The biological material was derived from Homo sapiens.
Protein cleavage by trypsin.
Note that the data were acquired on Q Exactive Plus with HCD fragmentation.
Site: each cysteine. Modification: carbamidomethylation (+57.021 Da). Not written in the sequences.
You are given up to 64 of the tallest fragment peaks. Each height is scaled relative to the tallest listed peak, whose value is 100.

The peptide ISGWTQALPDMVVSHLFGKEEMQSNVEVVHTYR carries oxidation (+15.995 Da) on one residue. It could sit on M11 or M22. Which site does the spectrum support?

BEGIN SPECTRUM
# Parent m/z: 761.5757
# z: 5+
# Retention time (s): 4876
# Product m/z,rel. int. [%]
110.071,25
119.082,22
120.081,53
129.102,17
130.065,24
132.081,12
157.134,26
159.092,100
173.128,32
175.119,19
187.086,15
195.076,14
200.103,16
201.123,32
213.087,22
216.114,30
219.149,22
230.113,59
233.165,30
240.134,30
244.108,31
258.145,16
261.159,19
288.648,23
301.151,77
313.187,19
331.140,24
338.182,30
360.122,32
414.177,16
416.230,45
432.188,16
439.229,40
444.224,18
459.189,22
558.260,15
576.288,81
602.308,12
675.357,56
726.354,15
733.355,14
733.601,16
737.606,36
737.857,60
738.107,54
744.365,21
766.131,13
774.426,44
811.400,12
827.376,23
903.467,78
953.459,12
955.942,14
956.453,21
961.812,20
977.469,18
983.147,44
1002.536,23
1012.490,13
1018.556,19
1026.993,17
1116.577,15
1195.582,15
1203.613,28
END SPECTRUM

M11 is the modified position, so the peptide reads ISGWTQALPDM[+15.9949]VVSHLFGKEEMQSNVEVVHTYR. Checked against y16++ at 953.459, y17++ at 1026.993 and y20++ at 1195.582: M11 fits, no fit for M22.

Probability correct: 99%
Peak annotations: 110.071 [immonium H], 120.081 [immonium F], 159.092 [immonium W], 173.128 [a2], 175.119 [y1], 200.103 [QA internal], 201.123 [b2], 213.087 [PD internal], 216.114 [GW-CO internal], 230.113 [TQ internal], 233.165 [LF-CO internal], 240.134 [b3-H2O], 244.108 [GW internal], 258.145 [b3], 261.159 [LF internal], 288.648 [y4++], 301.151 [TQA internal], 313.187 [QAL internal], 331.140 [SGW internal], 338.182 [y2], 360.122 [PDM[+15.9949] internal], 416.230 [a4], 432.188 [SGWT internal], 439.229 [y3], 444.224 [b4], 459.189 [PDM[+15.9949]V internal], 558.260 [PDM[+15.9949]VV internal], 576.288 [y4], 602.308 [y10++], 675.357 [y5], 726.354 [b7-H2O], 744.365 [b7], 774.426 [y6], 903.467 [y7], 953.459 [y16++], 983.147 [y25+++], 1002.536 [y8], 1026.993 [y17++], 1116.577 [y9], 1195.582 [y20++], 1203.613 [y10]